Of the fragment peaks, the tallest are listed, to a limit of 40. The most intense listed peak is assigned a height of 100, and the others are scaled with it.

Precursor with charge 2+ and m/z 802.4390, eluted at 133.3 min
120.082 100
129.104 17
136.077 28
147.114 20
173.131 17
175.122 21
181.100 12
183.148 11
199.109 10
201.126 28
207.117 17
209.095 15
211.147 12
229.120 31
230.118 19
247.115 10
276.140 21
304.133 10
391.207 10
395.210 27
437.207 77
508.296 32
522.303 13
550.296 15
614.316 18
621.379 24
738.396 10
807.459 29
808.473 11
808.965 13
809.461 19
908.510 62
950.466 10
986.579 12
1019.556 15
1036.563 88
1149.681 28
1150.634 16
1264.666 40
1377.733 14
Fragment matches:
m/z 175.122: y(1) +R
m/z 395.210: y(3) +GY
m/z 508.296: y(4) +L
m/z 621.379: y(5) +I
m/z 807.459: y(6) +W
m/z 908.510: y(7) +T
m/z 1036.563: y(8) +Q
m/z 1264.666: y(10) +DI
m/z 1377.733: y(11) +I
m/z 1019.556: y(8)-NH3
m/z 209.095: b(2)-H2O
m/z 437.207: b(4)-H2O
m/z 550.296: b(5)-H2O
m/z 199.109: a(2)
m/z 201.126: ID-CO internal
m/z 211.147: PI internal
m/z 229.120: ID internal
m/z 136.077: imm. Y
Sequence: EPIDIQTWILGYR (prob. 99%)
PTMs: none; Molecular formula: C75H114N18O21; Error: +14.2 ppm; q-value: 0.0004; Residues whose order the peaks leave open: E1-P2, D4-I5, G11-Y12

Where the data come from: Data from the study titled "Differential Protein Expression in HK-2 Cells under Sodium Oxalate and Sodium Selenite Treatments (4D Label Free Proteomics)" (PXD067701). The sample material stems from Homo sapiens. Sample details: strain: HK-2; material: cells; treatment: sodium oxalate. Proteolysis: trypsin. Note that the data were acquired on Q Exactive with HCD fragmentation.